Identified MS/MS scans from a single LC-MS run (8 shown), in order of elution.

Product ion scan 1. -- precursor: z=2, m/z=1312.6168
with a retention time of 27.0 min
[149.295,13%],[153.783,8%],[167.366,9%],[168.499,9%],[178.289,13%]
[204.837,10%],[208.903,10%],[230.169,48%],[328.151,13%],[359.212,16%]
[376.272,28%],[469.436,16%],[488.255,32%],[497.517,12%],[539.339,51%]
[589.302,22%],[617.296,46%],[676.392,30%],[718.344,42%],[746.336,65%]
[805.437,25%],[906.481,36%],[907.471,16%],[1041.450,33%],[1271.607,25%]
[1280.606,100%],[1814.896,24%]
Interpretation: (+229.16)-EEEEPM(+15.99)DTSSVTHTEHYK(+229.16) as its M+1 isotope
Confidence in the match: 0.95
Mods: a TMT 6/10/11-plex tag on the N-terminus, oxidation on M6 and a TMT 6/10/11-plex tag on K18
Explained intensity: 63%
Order not shown by the fragments: P5-H13
Peak identities: b4 at 746.34; y2 at 539.34; cleaved tag at 230.17; b3 at 617.30; a4 at 718.34; y5 at 906.48; b7-CH4SO at 1041.45; b2 at 488.26; y3 at 676.39; y1 at 376.27; y4 at 805.44; a3 at 589.30; b1 at 359.21

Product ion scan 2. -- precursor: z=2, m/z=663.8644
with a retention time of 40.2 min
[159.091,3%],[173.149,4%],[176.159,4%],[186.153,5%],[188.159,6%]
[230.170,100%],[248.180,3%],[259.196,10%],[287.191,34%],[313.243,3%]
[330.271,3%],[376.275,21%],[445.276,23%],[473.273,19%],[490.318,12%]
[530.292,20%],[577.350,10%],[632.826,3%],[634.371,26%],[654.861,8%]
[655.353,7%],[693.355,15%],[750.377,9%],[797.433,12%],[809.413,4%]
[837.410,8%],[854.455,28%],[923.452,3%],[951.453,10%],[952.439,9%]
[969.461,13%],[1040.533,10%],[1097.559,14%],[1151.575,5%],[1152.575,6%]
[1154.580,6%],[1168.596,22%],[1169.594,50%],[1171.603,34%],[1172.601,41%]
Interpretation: (+229.16)-GWGYGSNK(+229.16)
Confidence in the match: 0.99
Mods: a TMT 6/10/11-plex tag on the N-terminus and a TMT 6/10/11-plex tag on K8
Explained intensity: 63%
Taxon: Mus musculus
Cleavage: one end was not made by the enzyme
Order not shown by the fragments: none
Peak identities: cleaved tag at 230.17; b1 at 287.19; y6 at 854.46; y4 at 634.37; a2 at 445.28; y1 at 376.28; b3 at 530.29; b2 at 473.27; b4 at 693.36; y5 at 797.43; y2 at 490.32; y3 at 577.35; a1 at 259.20; b7 at 951.45; y7 at 1040.53; b5 at 750.38; b6 at 837.41; precursor-H2O²⁺ at 654.86; precursor-NH3²⁺ at 655.35; a6 at 809.41; a7 at 923.45; imm. W at 159.09

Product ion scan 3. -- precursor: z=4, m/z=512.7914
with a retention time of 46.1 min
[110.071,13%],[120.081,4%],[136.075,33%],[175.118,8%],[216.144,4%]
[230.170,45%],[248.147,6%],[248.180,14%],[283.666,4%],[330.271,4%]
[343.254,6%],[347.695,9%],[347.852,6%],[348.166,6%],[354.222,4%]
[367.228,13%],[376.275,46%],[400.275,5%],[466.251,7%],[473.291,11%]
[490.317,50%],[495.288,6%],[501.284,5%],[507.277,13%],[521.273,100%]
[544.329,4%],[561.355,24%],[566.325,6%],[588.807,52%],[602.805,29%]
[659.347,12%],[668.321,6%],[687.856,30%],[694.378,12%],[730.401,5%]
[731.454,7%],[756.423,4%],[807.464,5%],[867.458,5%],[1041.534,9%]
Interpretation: (+229.16)-HQAQID(-18.01)HYLGLANK(+229.16)
Confidence in the match: 0.90
Mods: a TMT 6/10/11-plex tag on the N-terminus, dehydration on D6 and a TMT 6/10/11-plex tag on K14
Explained intensity: 77%
Order not shown by the fragments: D6-H7
Peak identities: b7²⁺ at 521.27; y2 at 490.32; y1 at 376.28; cleaved tag at 230.17; imm. Y at 136.08; b10²⁺ at 687.86; b8²⁺ at 602.81; y3 at 561.36; imm. H at 110.07; b1 at 367.23; b9²⁺ at 659.35; b4 at 694.38; y2-NH3 at 473.29; b4²⁺ at 347.70; b7 at 1041.53; y5 at 731.45; internal-ID(-18.01)H at 348.17; b2²⁺ at 248.15; b2 at 495.29; b3 at 566.33; b7³⁺ at 347.85; b5 at 807.46; b3²⁺ at 283.67; y3-NH3 at 544.33

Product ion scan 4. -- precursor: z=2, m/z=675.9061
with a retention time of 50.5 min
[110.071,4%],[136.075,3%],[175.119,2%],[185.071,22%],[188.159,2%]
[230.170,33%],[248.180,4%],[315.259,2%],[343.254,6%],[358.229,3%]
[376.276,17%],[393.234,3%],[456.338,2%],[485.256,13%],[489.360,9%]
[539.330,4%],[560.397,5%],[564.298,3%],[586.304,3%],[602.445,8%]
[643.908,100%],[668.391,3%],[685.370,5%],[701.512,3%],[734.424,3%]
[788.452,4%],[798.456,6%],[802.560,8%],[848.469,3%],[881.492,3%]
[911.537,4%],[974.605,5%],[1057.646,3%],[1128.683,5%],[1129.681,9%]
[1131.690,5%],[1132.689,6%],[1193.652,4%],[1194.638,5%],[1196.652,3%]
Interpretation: (+229.16)-M(+15.99)GDTVLLK(+229.16)
Confidence in the match: 0.99
Mods: a TMT 6/10/11-plex tag on the N-terminus, oxidation on M1 and a TMT 6/10/11-plex tag on K8
Explained intensity: 64%
Cleavage: one end was not made by the enzyme
Order not shown by the fragments: G2-D3
Peak identities: precursor-CH4SO²⁺ at 643.91; cleaved tag at 230.17; y1 at 376.28; b3-CH4SO at 485.26; y2 at 489.36; y3 at 602.45; y5 at 802.56; b6-CH4SO at 798.46; b5-CH4SO at 685.37; y7 at 974.61; b7-CH4SO at 911.54; y4 at 701.51; b4-CH4SO at 586.30

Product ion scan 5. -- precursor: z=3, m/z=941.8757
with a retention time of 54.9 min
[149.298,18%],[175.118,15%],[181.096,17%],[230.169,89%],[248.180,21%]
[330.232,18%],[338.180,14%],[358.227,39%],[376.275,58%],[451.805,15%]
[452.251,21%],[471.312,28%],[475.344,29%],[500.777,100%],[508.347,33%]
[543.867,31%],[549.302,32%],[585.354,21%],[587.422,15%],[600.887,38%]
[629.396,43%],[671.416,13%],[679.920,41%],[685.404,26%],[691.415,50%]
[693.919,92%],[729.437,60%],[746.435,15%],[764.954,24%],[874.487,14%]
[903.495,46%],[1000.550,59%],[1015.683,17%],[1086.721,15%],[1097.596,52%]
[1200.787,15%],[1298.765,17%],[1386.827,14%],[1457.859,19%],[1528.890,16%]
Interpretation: (+229.16)-K(+229.16)LTTLANGEAAPTPPPDSEVK(+229.16)
Confidence in the match: 0.99
Mods: a TMT 6/10/11-plex tag on the N-terminus, a TMT 6/10/11-plex tag on K1 and a TMT 6/10/11-plex tag on K21
Explained intensity: 76%
Taxon: Mus musculus
Cleavage: one end was not made by the enzyme
Order not shown by the fragments: L2-T4, P12-T13, P16-D17, S18-E19
Peak identities: y7²⁺ at 500.78; b9²⁺ at 693.92; cleaved tag at 230.17; b10²⁺ at 729.44; y7 at 1000.55; y1 at 376.28; y8 at 1097.60; y4 at 691.42; y6 at 903.50; b8²⁺ at 629.40; b7²⁺ at 600.89; b5²⁺ at 508.35; y8²⁺ at 549.30; b6²⁺ at 543.87; y2 at 475.34; b9-NH3²⁺ at 685.40; b11²⁺ at 764.95; y6²⁺ at 452.25; b10 at 1457.86; b5 at 1015.68; b11 at 1528.89; b1 at 587.42; b4²⁺ at 451.81; b6 at 1086.72; b9 at 1386.83

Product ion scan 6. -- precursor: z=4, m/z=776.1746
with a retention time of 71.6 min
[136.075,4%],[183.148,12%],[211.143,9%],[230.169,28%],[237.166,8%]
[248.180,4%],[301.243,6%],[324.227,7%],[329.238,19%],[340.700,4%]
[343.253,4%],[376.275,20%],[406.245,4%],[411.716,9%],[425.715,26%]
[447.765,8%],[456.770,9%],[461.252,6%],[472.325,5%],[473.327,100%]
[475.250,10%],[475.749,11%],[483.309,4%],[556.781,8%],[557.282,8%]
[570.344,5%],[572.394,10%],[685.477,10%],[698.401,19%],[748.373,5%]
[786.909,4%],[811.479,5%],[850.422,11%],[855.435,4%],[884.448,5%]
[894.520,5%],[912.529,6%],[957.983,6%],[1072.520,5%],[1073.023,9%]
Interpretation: (+229.16)-VPGSQLTLGYMEEHGFTEPILVPK(+229.16) as its M+1 isotope
Confidence in the match: 0.90
Mods: a TMT 6/10/11-plex tag on the N-terminus and a TMT 6/10/11-plex tag on K24
Explained intensity: 63%
Taxon: Homo sapiens
Order not shown by the fragments: P2-G3, L8-I20
Peak identities: y2 at 473.33; cleaved tag at 230.17; y1 at 376.28; b1 at 329.24; b5 at 698.40; internal-PI-CO at 183.15; y3 at 572.39; y4 at 685.48; internal-PI at 211.14; y2²⁺ at 237.17; internal-PIL at 324.23; a1 at 301.24; b7 at 912.53; b7-H2O at 894.52; b4 at 570.34; b6 at 811.48; b3 at 483.31; imm. Y at 136.08

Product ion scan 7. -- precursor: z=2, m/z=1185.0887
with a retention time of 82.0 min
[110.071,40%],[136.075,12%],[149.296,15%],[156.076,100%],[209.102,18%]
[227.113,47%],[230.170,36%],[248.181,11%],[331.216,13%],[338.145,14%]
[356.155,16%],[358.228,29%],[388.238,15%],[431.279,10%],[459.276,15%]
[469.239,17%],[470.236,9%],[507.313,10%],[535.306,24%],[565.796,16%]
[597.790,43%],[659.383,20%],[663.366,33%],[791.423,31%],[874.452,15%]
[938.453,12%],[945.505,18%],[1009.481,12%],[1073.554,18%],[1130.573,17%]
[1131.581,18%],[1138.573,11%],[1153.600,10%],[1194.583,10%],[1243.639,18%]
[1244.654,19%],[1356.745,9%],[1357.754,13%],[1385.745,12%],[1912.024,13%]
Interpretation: (+229.16)-TGFQQM(+15.99)AQGLLSETYLEAH
Confidence in the match: 0.99
Mods: a TMT 6/10/11-plex tag on the N-terminus and oxidation on M6
Explained intensity: 64%
Taxon: Mus musculus
Cleavage: one end was not made by the enzyme
Order not shown by the fragments: A7-G9, L10-Y15
Peak identities: y1 at 156.08; y2 at 227.11; imm. H at 110.07; cleaved tag at 230.17; b4 at 663.37; b5 at 791.42; b3 at 535.31; b8-CH4SO at 1073.55; y2-H2O at 209.10; b9-CH4SO isotope at 1131.58; y4 at 469.24; b9-CH4SO at 1130.57; y3 at 356.16; b2 at 388.24; y3-H2O at 338.15; b1 at 331.22; b11-CH4SO isotope at 1357.75; b6 at 938.45; imm. Y at 136.08; b9 at 1194.58; a3 at 507.31; b11-CH4SO at 1356.75

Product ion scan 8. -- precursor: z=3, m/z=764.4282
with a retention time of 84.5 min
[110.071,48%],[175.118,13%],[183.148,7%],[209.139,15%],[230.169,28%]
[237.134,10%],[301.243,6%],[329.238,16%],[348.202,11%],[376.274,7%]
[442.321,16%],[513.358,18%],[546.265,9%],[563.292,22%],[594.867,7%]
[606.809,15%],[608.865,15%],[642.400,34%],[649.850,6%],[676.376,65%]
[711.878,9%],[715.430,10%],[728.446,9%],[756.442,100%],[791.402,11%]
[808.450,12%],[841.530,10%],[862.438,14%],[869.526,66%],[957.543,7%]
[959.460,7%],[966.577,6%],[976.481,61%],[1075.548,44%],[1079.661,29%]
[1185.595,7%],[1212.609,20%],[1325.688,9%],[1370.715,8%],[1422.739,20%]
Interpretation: (+229.16)-VIAENIPLHVNADLPSFGR
Confidence in the match: 0.99
Mods: a TMT 6/10/11-plex tag on the N-terminus
Explained intensity: 93%
Taxon: Mus musculus
Cleavage: one end was not made by the enzyme
Order not shown by the fragments: P15-G18
Peak identities: b5 at 756.44; b6 at 869.53; y6 at 676.38; y9 at 976.48; imm. H at 110.07; y10 at 1075.55; b4 at 642.40; b8 at 1079.66; cleaved tag at 230.17; y5 at 563.29; y11 at 1212.61; y13 at 1422.74; b3 at 513.36; b2 at 442.32; b1 at 329.24; internal-HV-CO at 209.14; y11²⁺ at 606.81; b9²⁺ at 608.87; y8 at 862.44; y1 at 175.12; b13²⁺ at 808.45; internal-PLH at 348.20; y7 at 791.40; a6 at 841.53; internal-HV at 237.13; y13²⁺ at 711.88; a5 at 728.45; y5-NH3 at 546.27; y12 at 1325.69; y9-NH3 at 959.46; b7 at 966.58; a1 at 301.24

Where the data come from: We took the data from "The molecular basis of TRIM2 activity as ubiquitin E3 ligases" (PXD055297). Organisms in this study: Homo sapiens and Mus musculus. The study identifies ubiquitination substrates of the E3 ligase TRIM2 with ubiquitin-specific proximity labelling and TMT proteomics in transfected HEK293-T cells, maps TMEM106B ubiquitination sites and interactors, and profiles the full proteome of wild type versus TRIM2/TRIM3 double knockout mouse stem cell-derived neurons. The sample: method: TMT isobaric labelling, high pH reversed-phase fractionation, nanoLC-MS/MS DDA; fraction: fraction 3. The proteins were cleaved with trypsin. Which fragmentation method? HCD.